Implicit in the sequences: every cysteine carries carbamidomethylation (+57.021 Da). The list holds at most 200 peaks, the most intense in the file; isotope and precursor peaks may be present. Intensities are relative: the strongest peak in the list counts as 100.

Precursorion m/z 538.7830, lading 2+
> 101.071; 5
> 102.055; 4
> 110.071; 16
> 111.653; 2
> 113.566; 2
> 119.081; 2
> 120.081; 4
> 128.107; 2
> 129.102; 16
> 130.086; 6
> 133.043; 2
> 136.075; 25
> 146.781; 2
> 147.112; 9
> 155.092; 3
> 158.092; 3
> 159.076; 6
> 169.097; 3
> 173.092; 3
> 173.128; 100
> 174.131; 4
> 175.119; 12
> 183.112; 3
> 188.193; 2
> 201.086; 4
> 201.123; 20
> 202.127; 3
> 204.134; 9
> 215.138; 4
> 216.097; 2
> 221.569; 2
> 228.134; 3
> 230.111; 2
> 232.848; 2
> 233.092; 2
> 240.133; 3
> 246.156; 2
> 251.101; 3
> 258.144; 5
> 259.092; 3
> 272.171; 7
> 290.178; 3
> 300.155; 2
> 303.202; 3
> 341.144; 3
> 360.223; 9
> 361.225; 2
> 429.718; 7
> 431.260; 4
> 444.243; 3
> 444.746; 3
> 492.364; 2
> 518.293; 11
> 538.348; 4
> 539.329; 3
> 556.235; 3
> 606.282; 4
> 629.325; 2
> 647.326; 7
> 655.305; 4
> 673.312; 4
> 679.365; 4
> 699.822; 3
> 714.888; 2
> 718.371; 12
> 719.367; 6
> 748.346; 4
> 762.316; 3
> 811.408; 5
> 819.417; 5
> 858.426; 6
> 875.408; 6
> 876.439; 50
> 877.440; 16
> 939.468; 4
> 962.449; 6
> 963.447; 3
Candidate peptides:
1. SIGTAESAGVGK	confident, 99%
Modified residues: none
Formula: C44H77N13O18
Error: +0.5 ppm
Protein match: Protocadherin-like protein (LOC116305383, A0A6P8IZC5)
Observed mass: 1075.551 Da
Fragment ions: y_1 +K (147.112) | y_2 +G (204.134) | y_3 +V (303.202) | y_4 +G (360.223) | y_5 +A (431.260) | y_6 +S (518.293) | y_8 +AE (718.371) | y_9 +T (819.417) | y_10 +G (876.439) | b_2 +SI (201.123) | b_3 +G (258.144) | y_1-18 (129.102) | y_1-17 (130.086) | y_7-18 (629.325) | y_10-18 (858.426) | y_10-18(2+) (429.718) | b_2-18 (183.112) | b_3-18 (240.133) | a_2 (173.128) | internal GT (159.076) | internal TA (173.092) | internal AE (201.086) | internal SAG (216.097) | internal AGV (228.134) | internal GTA (230.111) | immonium E (102.055) | a_2 iso1 (174.131) | b_2 iso1 (202.127) | y_4 iso1 (361.225) | y_10 iso1 (877.440)

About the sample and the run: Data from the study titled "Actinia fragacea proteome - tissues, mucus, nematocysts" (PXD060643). The analysed material came from Actinia fragacea. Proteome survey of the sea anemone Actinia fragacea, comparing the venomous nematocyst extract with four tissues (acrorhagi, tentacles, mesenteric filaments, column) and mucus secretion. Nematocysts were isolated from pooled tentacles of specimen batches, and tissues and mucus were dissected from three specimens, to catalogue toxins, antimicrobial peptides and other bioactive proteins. Conditions of this sample: extract: SDT buffer protein extract, trypsin digest. Protease: trypsin. The spectra were recorded on Q Exactive HF.